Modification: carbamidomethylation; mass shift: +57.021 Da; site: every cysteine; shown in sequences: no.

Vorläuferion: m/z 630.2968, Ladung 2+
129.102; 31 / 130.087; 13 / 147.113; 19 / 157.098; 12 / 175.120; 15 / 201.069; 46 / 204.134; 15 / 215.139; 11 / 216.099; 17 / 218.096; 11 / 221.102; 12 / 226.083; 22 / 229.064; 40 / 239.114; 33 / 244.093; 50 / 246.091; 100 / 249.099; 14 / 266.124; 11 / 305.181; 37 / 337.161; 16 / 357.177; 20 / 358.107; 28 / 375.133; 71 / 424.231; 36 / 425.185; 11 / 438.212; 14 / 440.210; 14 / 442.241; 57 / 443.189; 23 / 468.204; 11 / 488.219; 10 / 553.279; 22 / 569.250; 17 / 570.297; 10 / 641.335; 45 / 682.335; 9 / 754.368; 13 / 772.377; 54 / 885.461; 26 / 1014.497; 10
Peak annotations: 147.113 = y1; 204.134 = y2; 305.181 = y3; 442.241 = y4; 570.297 = y5; 641.335 = y6; 772.377 = y7; 885.461 = y8; 1014.497 = y9; 246.091 = b2; 375.133 = b3; 488.219 = b4; 129.102 = y1-H2O; 130.087 = y1-NH3; 424.231 = y4-H2O; 754.368 = y7-H2O; 229.064 = b2-NH3; 358.107 = b3-NH3; 218.096 = a2; 216.099 = int(NE-CO); 221.102 = int(HT-H2O); 226.083 = int(NE-H2O); 239.114 = int(HT); 244.093 = int(NE); 266.124 = int(QH); 337.161 = int(AQH); 357.177 = int(NEL); 438.212 = int(AQHT); 468.204 = int(MAQH)
Call: MNELMAQHTGK [confident, 99%]
Modified residues: none; Formula: C51H86N16O17S2; Backbone bonds with an ion: 9 of 10; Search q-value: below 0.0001; Source protein: ATP-dependent Clp protease proteolytic subunit (clpP, B4EU53); Position in protein: 163-173; Species: Proteus mirabilis; Order not shown by the fragments: M1-N2

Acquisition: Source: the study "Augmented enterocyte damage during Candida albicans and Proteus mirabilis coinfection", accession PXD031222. Species in the dataset: Candida albicans and Proteus mirabilis HI4320. Sample conditions: strain: HI4320; medium: KBM cell culture medium; treatment: none (unconditioned medium); time: 5 h. Protein digestion was performed with trypsin. Instrument | Q Exactive HF.